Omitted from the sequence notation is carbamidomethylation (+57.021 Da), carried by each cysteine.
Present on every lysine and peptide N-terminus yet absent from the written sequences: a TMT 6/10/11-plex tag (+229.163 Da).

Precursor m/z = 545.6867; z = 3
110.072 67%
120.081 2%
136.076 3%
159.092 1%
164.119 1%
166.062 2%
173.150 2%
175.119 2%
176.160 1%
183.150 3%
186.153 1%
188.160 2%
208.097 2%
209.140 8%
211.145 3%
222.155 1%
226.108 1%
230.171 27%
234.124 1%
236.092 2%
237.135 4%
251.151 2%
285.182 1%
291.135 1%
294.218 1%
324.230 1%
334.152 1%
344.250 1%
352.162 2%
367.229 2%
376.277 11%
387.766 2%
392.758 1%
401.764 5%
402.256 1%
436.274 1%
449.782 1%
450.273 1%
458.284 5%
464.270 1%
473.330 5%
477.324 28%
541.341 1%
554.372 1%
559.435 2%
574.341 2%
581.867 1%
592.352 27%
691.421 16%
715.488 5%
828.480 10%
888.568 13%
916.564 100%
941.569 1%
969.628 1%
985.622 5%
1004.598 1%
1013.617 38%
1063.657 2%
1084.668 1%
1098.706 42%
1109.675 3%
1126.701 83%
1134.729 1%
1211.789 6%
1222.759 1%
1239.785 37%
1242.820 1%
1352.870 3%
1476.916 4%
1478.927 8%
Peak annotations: {"376.277": "y1 +K", "473.330": "y2 +P", "1242.820": "y7", "464.270": "b2 +YA", "1063.657": "b5 +LEK", "581.867": "b6++ +V", "436.274": "a2", "136.076": "immonium Y", "230.171": "tag ion"}
Top hit: YALEKVPK 0.90
PTMs: only the fixed ones
Elemental formula: C69[13C]12H134N13[15N]3O18
Calculated monoisotopic mass: 1634.0376 Da
Precursor mass error: +0.4 ppm
Matched intensity: 8%
Bond coverage: 5 of 7
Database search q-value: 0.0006
From protein: Phosphatidylinositol 4-kinase type 2-beta (PI4K2B, Q8TCG2)
Location: 232-239
Protein's organism: Homo sapiens

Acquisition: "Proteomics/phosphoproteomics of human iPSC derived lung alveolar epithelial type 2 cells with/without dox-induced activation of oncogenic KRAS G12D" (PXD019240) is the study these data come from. The sample was sourced from Homo sapiens. Experimental condition: strain: iPSC line with NKX2-1 GFP and SFTPC tdTomato reporters; material: iPSC-derived alveolar epithelial type 2 cells; genotype: doxycycline-inducible KRAS G12D in AAVS1; extract: whole proteome; tmt mix: doxycycline vs vehicle. Enzyme used for proteolysis: trypsin. Acquisition was done on Q Exactive HF-X. Fragment m/z values are singly charged equivalents where a charge could be assigned, and as recorded otherwise.